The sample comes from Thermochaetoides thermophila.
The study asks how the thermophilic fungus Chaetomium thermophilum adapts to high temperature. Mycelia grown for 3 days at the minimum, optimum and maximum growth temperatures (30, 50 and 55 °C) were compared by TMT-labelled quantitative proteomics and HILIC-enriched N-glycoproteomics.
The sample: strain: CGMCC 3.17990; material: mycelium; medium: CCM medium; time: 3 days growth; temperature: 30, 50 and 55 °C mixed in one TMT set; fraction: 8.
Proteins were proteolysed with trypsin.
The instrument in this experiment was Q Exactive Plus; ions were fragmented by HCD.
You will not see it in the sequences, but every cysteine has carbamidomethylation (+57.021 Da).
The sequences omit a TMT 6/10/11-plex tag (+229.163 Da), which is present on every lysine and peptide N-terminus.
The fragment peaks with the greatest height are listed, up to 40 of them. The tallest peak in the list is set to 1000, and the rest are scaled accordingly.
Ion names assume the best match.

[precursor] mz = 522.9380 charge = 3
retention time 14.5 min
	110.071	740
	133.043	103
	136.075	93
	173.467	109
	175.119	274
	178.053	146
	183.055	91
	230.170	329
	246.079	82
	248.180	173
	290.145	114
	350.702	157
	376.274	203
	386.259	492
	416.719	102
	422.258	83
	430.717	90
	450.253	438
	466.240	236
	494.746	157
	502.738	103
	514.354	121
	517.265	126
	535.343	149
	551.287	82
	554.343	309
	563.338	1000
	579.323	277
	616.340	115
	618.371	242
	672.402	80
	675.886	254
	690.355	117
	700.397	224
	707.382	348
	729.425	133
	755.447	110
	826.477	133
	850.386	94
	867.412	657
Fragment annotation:
- y1 +R, 175.119
- y3 +YQ, 466.240
- y4 +L, 579.323
- y5 +Q, 707.382
- y6 +C, 867.412
- y7^2 +H, 502.738
- b2 +GY, 450.253
- b3 +L, 563.338
- b4 +H, 700.397
- b4^2, 350.702
- b5^2 +C, 430.717
- b6^2 +Q, 494.746
- b7^2 +L, 551.287
- y5-NH3, 690.355
- y6-NH3, 850.386
- a2, 422.258
- a3, 535.343
- a4, 672.402
- p-NH3^3, 517.265
- immonium H, 110.071
- immonium C(cam), 133.043
- immonium Y, 136.075
- whole tag, 230.170
Peptide matches:
1. GYLHCQLYQR, 99%
Calculated mass: 1565.7976 Da; Error: -3.4 ppm; Share of listed intensity explained: 67%; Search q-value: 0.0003; Taxon: Chaetomium thermophilum; Observed mass: 1565.792 Da